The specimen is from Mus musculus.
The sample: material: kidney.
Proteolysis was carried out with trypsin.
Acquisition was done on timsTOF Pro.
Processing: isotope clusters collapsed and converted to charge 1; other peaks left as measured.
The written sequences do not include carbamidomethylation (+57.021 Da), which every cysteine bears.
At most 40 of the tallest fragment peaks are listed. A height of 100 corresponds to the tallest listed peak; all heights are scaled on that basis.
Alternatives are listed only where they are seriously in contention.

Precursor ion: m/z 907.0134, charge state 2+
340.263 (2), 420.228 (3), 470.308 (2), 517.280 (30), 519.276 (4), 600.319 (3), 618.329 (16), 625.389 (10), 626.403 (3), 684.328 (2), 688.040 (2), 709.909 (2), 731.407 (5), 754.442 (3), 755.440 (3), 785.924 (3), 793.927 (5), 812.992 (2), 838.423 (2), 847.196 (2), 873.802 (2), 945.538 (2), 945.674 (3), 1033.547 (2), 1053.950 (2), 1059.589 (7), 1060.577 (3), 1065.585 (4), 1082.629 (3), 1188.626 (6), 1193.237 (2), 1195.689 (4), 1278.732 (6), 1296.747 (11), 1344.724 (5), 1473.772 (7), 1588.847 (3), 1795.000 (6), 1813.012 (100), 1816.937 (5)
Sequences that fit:
1. LLLEGVENK[+86.0368]LTPCLK (confidence 0.90)
Mods: hydroxyisobutyrylation on K9
Formula: C81H141N19O25S
Theoretical neutral mass: 1812.0067 Da
Error: +3.1 ppm
Explained intensity: 80%
Cleavages seen: 10 of 14
Protein: Long-chain-fatty-acid--CoA ligase 1 (Acsl1, P41216)
Residues: 209-223
Species: Mus musculus
Order taken from the database: G5-V6, C13-K15
Peak annotations: y3 at 420.228 | y4 at 517.280 | y5 at 618.329 | y6 at 731.407 | y7 at 945.538 | y8 at 1059.589 | y9 at 1188.626 | y11 at 1344.724 | y12 at 1473.772 | y13²⁺ at 793.927 | b3 at 340.263 | b6 at 625.389 | b7 at 754.442 | b9 at 1082.629 | b10 at 1195.689 | b11 at 1296.747 | y5-H2O at 600.319 | b9-NH3 at 1065.585 | b11-H2O at 1278.732 | precursor at 1813.012